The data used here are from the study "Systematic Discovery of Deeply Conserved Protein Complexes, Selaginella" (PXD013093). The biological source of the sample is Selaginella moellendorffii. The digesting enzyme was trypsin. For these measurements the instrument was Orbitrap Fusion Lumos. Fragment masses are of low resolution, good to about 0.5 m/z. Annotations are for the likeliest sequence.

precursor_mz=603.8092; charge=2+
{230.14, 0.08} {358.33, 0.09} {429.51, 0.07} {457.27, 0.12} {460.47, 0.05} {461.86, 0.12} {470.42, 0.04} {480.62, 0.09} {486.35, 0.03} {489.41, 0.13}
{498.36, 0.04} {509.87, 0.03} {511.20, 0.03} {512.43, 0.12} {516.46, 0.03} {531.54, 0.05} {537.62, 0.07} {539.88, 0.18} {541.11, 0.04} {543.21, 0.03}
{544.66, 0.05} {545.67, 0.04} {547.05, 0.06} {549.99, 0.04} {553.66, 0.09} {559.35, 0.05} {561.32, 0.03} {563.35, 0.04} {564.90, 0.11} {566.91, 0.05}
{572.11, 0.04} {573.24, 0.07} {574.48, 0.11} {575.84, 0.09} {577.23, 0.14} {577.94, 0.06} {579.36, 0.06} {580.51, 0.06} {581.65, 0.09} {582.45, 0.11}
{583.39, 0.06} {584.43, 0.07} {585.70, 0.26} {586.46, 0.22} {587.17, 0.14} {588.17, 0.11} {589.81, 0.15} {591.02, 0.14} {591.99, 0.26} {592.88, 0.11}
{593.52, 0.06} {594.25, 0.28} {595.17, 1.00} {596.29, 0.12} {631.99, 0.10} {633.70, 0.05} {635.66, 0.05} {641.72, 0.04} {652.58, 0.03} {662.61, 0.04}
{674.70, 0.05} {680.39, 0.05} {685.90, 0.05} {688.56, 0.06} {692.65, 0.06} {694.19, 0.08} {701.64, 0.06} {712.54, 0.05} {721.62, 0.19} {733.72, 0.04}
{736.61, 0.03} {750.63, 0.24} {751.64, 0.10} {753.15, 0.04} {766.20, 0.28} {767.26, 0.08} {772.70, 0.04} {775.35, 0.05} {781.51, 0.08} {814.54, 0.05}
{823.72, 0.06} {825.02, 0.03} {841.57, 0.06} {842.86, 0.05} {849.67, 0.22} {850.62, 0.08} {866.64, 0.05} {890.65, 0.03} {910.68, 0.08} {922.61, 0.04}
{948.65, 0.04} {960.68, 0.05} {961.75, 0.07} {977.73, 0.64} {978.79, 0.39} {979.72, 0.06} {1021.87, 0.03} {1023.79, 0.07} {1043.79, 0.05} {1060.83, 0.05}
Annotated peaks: [(460.47, "y4"), (574.48, "y5"), (721.62, "y6"), (849.67, "y7"), (977.73, "y8"), (489.41, "y8++"), (553.66, "y9++"), (230.14, "b2"), (358.33, "b3"), (486.35, "b4"), (1060.83, "b9"), (960.68, "y8-NH3"), (595.17, "precursor-H2O++"), (850.62, "y7 isotope"), (978.79, "y8 isotope")]
Call: TQQQFNEALK, 0.98
Mods: none
Elemental formula: C52H83N15O18
Monoisotopic mass: 1205.6041 Da
Backbone bonds with an ion: 7 of 9
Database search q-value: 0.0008
Observed mass: 1205.604 Da
Order not shown by the fragments: E7-L9